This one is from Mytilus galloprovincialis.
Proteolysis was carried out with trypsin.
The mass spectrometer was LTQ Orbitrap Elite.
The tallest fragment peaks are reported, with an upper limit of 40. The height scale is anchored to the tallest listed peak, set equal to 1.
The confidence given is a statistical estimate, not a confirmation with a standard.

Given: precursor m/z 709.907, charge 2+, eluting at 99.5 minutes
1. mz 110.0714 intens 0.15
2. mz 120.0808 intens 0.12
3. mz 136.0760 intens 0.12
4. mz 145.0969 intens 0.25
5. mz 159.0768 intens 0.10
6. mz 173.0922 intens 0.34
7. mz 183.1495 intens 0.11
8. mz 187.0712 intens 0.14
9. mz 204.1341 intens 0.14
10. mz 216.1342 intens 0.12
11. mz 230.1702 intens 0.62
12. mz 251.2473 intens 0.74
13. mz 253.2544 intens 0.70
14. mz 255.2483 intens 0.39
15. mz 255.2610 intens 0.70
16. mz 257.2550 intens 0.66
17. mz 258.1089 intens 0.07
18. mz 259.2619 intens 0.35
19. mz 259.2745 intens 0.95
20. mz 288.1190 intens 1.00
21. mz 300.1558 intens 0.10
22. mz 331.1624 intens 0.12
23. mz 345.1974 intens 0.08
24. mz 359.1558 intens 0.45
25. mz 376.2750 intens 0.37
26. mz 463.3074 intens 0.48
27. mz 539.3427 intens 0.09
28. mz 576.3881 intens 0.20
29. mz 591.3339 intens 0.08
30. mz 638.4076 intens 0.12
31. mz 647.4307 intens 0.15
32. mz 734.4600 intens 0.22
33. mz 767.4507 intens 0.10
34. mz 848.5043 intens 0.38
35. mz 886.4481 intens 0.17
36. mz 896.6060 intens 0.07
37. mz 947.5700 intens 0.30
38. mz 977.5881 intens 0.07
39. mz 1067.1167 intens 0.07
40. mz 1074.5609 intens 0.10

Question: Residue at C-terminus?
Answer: Lysine (K)

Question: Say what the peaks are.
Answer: {"y1": 376.2750, "y2": 463.3074, "y3": 576.3881, "y4": 647.4307, "y5": 734.4600, "y6": 848.5043, "y7": 947.5700, "b2": 173.0922, "b3": 288.1190, "b4": 359.1558, "a2": 145.0969, "a4": 331.1624, "int ADA": 258.1089, "int DAI": 300.1558, "whole tag": 230.1702}

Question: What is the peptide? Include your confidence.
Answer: TADAIVNSALSK[+229.1629]
Estimated confidence: very high

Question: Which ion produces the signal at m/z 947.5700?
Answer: The ion y7 gives the peak at m/z 947.5700; it corresponds to the last 7 residues (VNSALSK), charge 1+.

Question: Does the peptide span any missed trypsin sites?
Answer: Zero missed sites.

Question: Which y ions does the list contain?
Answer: y1, y2, y3, y4, y5, y6 and y7.

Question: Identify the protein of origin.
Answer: protein disulfide-isomerase (MGAL_10B043772, A0A8B6FXU3), residues 73 to 84.